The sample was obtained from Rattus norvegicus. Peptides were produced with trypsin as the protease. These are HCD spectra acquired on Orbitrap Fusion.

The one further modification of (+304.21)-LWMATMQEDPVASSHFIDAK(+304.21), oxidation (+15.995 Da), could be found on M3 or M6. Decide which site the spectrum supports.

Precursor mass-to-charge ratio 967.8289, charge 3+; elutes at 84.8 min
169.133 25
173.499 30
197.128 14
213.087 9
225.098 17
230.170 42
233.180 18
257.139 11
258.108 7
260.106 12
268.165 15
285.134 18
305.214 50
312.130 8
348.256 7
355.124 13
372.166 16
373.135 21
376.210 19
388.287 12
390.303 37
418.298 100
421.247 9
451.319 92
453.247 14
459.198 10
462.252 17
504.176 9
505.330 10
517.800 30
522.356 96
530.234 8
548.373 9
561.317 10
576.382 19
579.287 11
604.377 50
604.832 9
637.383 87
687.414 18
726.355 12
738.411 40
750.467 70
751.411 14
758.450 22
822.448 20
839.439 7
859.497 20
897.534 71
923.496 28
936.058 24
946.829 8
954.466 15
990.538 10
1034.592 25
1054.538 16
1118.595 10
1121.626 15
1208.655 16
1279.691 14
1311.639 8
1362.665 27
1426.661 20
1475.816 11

The observation of b3 at 751.411, b4 at 822.448 and b5 at 923.496 is consistent with M3 and inconsistent with M6. The modified residue is M3: (+304.21)-LWM(+15.99)ATMQEDPVASSHFIDAK(+304.21).

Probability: 99%
Fragment assignments: 451.319 y1, 522.356 y2, 637.383 y3, 750.467 y4, 897.534 y5, 1034.592 y6, 517.800 y6²⁺, 1121.626 y7, 561.317 y7²⁺, 1208.655 y8, 604.832 y8²⁺, 1279.691 y9, 1475.816 y11, 738.411 y11²⁺, 418.298 b1, 604.377 b2, 751.411 b3, 822.448 b4, 923.496 b5, 1054.538 b6, 1311.639 b8, 1426.661 b9, 505.330 y2-NH3, 687.414 b3-CH4SO, 758.450 b4-CH4SO, 859.497 b5-CH4SO, 990.538 b6-CH4SO, 1118.595 b7-CH4SO, 1362.665 b9-CH4SO, 390.303 a1, 576.382 a2, 169.133 int(PV-CO), 197.128 int(PV), 213.087 int(DP), 225.098 int(SH), 257.139 int(HF-CO), 258.108 int(QE), 260.106 int(MQ), 268.165 int(PVA), 285.134 int(HF), 312.130 int(SSH), 355.124 int(QED-H2O), 372.166 int(SHF), 373.135 int(QED), 459.198 int(SSHF), 504.176 int(MQED), 579.287 int(PVASSH), 305.214 intact tag